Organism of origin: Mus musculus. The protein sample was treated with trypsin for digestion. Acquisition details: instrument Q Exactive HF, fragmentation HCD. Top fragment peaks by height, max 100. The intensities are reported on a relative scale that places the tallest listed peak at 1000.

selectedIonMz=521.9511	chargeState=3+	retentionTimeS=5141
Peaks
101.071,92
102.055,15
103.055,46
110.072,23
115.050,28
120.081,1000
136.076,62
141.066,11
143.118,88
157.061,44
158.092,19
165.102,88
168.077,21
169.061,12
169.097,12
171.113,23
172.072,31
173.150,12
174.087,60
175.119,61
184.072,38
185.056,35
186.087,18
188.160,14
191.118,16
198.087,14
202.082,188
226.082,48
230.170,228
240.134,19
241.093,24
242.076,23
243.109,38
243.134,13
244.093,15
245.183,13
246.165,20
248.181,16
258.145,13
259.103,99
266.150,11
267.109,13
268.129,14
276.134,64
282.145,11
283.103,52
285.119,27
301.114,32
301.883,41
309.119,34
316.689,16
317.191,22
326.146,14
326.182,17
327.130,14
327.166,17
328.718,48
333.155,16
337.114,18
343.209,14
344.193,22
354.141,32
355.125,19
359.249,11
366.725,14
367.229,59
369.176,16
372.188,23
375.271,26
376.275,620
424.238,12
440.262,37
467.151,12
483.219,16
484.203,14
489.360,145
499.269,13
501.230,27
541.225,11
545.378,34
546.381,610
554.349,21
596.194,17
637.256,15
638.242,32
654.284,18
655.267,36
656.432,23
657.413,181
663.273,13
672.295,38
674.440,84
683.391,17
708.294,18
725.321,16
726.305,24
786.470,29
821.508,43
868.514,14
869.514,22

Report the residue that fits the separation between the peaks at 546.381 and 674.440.
Spacing 128.059 -> glutamine (Q), residue mass 128.059.

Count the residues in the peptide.
The peptide is 13 residues long.

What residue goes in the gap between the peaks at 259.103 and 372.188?
The gap is 113.085, which matches leucine or isoleucine (L/I), residue mass 113.084.

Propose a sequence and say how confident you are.
NSGIENGAFQGLK[TMT6plex] 0.99

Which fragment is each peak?
F immonium 120.08 | y1 376.28 | y3 546.38 | whole tag 230.17 | b2 202.08 | y4-NH3 657.41 | y2 489.36 | b3 259.10 | Q immonium 101.07 | internal GI-CO 143.12 | y4 674.44 | internal FQ 276.13 | a2 174.09 | internal ENG-H2O 283.10 | internal EN-H2O 226.08 | y5 821.51 | internal NGA 243.11 | b7 672.30 | b2-H2O 184.07 | b7-NH3 655.27 | b2-NH3 185.06 | internal ENG 301.11 | internal NG 172.07 | b5 501.23 | b8-NH3 726.31 | b3-H2O 241.09 | b3-NH3 242.08 | b4 372.19 | y4-H2O 656.43 | internal GI 171.11 | a4 344.19 | internal SGI-H2O 240.13 | internal QG-CO 158.09 | internal QG 186.09 | b7-H2O 654.28 | internal FQG 333.16 | b5-H2O 483.22 | b8-H2O 725.32 | internal EN 244.09 | E immonium 102.06 | b5-NH3 484.20 | internal SGI 258.15 | y2++ 245.18 | internal IE 243.13 | y1-NH3 359.25

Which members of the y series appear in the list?
y1, y2, y3, y4 and y5.